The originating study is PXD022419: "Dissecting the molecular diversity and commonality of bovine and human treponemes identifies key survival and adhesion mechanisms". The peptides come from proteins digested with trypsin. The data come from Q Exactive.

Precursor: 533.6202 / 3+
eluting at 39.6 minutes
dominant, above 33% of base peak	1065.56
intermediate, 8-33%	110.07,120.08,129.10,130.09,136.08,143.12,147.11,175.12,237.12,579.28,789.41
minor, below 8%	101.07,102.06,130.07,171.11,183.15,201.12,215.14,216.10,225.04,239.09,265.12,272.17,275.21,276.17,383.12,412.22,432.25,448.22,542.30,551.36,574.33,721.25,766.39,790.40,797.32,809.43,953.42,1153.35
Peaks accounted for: y_1 147.11, y_2 275.21, y_4 551.36, y_6 809.43, b_2 171.11, b_5 542.30, b_7 790.40, y_1-H2O 129.10, y_1-NH3 130.09, a_2 143.12, imm E 102.06, imm F 120.08, imm Y 136.08
Rank 1: GIKNEFTEEYLKK [0.99]
Theoretical neutral mass: 1597.8352 Da; Share of listed intensity explained: 36%; Bonds covered: 6 of 12